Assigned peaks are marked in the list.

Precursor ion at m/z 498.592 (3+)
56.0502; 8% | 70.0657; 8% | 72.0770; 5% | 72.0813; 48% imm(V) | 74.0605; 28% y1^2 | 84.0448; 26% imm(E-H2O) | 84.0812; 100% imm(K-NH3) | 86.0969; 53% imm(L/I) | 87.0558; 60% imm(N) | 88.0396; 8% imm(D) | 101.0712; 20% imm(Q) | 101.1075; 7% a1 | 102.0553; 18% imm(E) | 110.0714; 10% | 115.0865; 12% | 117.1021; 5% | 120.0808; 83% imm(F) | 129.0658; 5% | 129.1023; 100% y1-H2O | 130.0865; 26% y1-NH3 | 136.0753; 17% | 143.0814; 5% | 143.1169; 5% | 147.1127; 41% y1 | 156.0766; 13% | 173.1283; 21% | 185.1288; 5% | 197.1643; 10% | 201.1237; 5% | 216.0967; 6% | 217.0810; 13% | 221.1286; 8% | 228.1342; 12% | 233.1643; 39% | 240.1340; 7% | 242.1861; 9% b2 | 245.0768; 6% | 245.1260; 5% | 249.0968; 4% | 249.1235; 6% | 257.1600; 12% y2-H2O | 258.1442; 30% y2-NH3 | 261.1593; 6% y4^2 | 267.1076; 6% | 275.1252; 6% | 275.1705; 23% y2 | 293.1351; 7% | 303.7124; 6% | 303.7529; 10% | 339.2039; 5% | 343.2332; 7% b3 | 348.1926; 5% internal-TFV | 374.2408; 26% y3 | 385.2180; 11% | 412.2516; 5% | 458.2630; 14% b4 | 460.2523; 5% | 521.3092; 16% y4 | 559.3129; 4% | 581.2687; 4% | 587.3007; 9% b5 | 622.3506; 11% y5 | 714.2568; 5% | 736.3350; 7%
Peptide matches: {"KITDENGNTFVQK": "very high, 99%"}
Modified residues: none; Matched intensity: 71%; Bond coverage: 9 of 12; Source protein: Uncharacterized protein (FTRO_0310020, A0A3F3H498); Residues: 4-16; Species: Fructobacillus tropaeoli; Observed mass: 1492.754 Da; Stretches of unproven order: K1-I2, N6-N8

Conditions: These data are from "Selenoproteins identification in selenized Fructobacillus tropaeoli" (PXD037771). Taxon: Fructobacillus tropaeoli. Sample details: strain: CRL 2034; material: cell-free extract; medium: MRSf; time: 24 h growth; extract: size-exclusion chromatography selenium peak fraction, trypsin digest. Enzyme: trypsin. Instrument = Q Exactive HF; fragmentation = HCD.